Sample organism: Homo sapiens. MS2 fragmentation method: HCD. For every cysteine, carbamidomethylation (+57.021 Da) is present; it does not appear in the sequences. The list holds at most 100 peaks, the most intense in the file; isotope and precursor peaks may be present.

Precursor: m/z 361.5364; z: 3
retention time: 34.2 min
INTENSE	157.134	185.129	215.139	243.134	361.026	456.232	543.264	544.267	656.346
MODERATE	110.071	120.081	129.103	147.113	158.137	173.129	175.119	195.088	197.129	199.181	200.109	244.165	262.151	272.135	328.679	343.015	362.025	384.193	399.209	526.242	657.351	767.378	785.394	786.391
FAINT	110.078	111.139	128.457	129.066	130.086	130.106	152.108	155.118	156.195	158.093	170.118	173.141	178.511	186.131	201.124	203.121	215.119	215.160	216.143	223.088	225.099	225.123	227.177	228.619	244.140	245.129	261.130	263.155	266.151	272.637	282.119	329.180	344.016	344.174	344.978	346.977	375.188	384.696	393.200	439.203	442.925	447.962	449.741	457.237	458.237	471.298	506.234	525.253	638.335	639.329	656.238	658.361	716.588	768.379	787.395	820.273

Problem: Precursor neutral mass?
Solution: Taking the proton mass 1.00728 off the m/z and then multiplying by 3 gives 1081.587 Da.

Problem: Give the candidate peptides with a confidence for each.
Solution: {"ALLEISGHSR": "secure, 99%"}

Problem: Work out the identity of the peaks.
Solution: 110.071: immonium H | 157.134: a2 | 158.093: y1-NH3 | 158.137: a2 iso1 | 173.129: int(IS-CO) | 175.119: y1 | 185.129: b2 | 186.131: b2 iso1 | 195.088: int(GH) | 199.181: int(LL-CO) | 200.109: y3++ | 201.124: int(IS) | 215.139: int(LE-CO) | 216.143: int(LE-CO) iso1 | 225.099: int(HS) | 225.123: int(LE-H2O) | 227.177: int(LL) | 228.619: y4++ | 243.134: int(LE) | 244.140: y2-H2O | 262.151: y2 | 263.155: y2 iso1 | 272.135: y5++ | 272.637: y5++ iso1 | 282.119: int(SGH) | 328.679: y6++ | 329.180: y6++ iso1 | 384.193: y7-H2O++ | 384.696: y7-H2O++ iso1 | 393.200: y7++ | 399.209: y3 | 439.203: y4-NH3 | 449.741: y8++ | 456.232: y4 | 457.237: y4 iso1 | 458.237: y4 iso2 | 525.253: y5-H2O | 526.242: y5-NH3 | 543.264: y5 | 544.267: y5 iso1 | 638.335: y6-H2O | 639.329: y6-NH3 | 656.346: y6 | 657.351: y6 iso1 | 658.361: y6 iso2 | 767.378: y7-H2O | 768.379: y7-H2O iso1 | 785.394: y7 | 786.391: y7 iso1 | 787.395: y7 iso2